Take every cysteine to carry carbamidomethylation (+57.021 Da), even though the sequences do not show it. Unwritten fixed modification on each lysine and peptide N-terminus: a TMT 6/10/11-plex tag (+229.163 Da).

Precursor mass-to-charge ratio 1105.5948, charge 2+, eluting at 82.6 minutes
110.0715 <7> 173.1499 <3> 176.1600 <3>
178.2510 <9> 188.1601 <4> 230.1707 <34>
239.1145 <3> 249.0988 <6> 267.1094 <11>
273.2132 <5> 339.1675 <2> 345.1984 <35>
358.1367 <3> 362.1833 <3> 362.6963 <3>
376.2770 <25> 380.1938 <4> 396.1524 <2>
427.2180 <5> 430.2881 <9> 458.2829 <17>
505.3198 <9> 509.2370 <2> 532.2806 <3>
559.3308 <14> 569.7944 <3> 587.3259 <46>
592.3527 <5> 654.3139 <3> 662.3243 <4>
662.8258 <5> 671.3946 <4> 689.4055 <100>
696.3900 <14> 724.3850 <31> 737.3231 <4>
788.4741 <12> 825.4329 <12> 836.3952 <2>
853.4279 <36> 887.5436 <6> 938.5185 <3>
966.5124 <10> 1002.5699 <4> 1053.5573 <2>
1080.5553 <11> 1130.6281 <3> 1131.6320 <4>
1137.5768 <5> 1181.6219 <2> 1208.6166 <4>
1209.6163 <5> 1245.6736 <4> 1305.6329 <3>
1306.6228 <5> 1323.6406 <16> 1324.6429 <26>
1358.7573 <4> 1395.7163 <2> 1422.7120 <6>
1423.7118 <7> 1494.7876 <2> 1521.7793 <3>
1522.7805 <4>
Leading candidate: DLEHELNGADVVPSEK
Reliability: firm
Modifications: only the fixed ones; Calculated mass: 2209.1632 Da; Error: +5.3 ppm; Bond coverage: 15 of 15; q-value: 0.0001; Protein: GreA/GreB family elongation factor (Dhaf_4883, B8G0E1); Residues: 36-51; Protein's organism: Desulfitobacterium hafniense; Precursor neutral mass: 2209.175 Da; Order not shown by the fragments: none
Ions assigned: 110.0715 = Imm-H | 230.1707 = whole tag | 239.1145 = internal EH-CO | 249.0988 = internal EH-H2O | 267.1094 = internal EH | 345.1984 = b1 | 358.1367 = internal NGAD | 362.1833 = internal LEH-H2O | 376.2770 = y1 | 380.1938 = internal LEH | 396.1524 = internal EHE | 430.2881 = a2 | 458.2829 = b2 | 505.3198 = y2 | 509.2370 = internal LEHE | 559.3308 = a3 | 587.3259 = b3 | 592.3527 = y3 | 662.3243 = b10++ | 662.8258 = b10++ iso1 | 671.3946 = y4-H2O | 689.4055 = y4 | 696.3900 = a4 | 724.3850 = b4 | 788.4741 = y5 | 825.4329 = a5 | 853.4279 = b5 | 887.5436 = y6 | 938.5185 = a6 | 966.5124 = b6 | 1002.5699 = y7 | 1080.5553 = b7 | 1130.6281 = y9 | 1131.6320 = y9 iso1 | 1137.5768 = b8 | 1208.6166 = b9 | 1209.6163 = b9 iso1 | 1305.6329 = b10-H2O | 1306.6228 = b10-NH3 | 1323.6406 = b10 | 1324.6429 = b10 iso1 | 1422.7120 = b11 | 1423.7118 = b11 iso1 | 1521.7793 = b12 | 1522.7805 = b12 iso1

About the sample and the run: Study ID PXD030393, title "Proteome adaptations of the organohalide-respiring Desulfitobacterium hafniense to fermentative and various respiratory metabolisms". The sample comes from Desulfitobacterium hafniense DCB-2. Conditions of this sample: strain: DCB-2; material: cells; extract: OFF-Gel peptide fraction; fraction: 01. The sample was digested using trypsin. Spectra were acquired by HCD fragmentation; the instrument was Orbitrap Fusion Lumos.